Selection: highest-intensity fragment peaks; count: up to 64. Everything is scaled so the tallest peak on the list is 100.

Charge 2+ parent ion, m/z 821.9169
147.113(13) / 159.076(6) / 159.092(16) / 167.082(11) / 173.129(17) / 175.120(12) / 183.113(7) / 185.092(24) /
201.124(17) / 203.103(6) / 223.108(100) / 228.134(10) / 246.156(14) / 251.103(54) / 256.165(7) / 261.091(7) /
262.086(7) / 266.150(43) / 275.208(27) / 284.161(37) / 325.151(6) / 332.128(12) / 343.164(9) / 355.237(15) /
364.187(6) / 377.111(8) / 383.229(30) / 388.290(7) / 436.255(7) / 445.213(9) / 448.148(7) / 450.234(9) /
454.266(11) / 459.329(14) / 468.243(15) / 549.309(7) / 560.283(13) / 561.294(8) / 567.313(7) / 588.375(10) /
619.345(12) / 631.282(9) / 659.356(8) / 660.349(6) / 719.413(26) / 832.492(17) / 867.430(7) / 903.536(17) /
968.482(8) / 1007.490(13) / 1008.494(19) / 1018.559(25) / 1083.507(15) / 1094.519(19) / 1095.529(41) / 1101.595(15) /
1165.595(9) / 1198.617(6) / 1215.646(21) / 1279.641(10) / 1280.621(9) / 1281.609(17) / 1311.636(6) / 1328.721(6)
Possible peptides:
- SYLNM[+15.9949]DAIMEAIKK	confident
Error: +5.3 ppm
Cleavages seen: 12 of 13
Protein's organism: Homo sapiens
Measured neutral mass: 1641.819 Da
Assignments:
  147.113 y1
  223.108 a2
  251.103 b2
  275.208 y2
  332.128 internal MEA
  364.187 b3
  377.111 internal NM[+15.9949]D
  388.290 y3
  445.213 internal AIME
  448.148 internal NM[+15.9949]DA
  459.329 y4
  588.375 y5
  719.413 y6
  832.492 y7
  903.536 y8
  1018.559 y9
  1101.595 y10-CH4SO
  1165.595 y10
  1215.646 y11-CH4SO
  1279.641 y11
  1328.721 y12-CH4SO

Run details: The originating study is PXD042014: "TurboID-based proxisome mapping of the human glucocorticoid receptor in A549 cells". This sample is of Homo sapiens origin. Sample conditions: strain: A549; material: cells; extract: streptavidin pull-down of biotinylated proteins. Proteolysis: trypsin. Spectra from Q Exactive HF, fragmentation method HCD.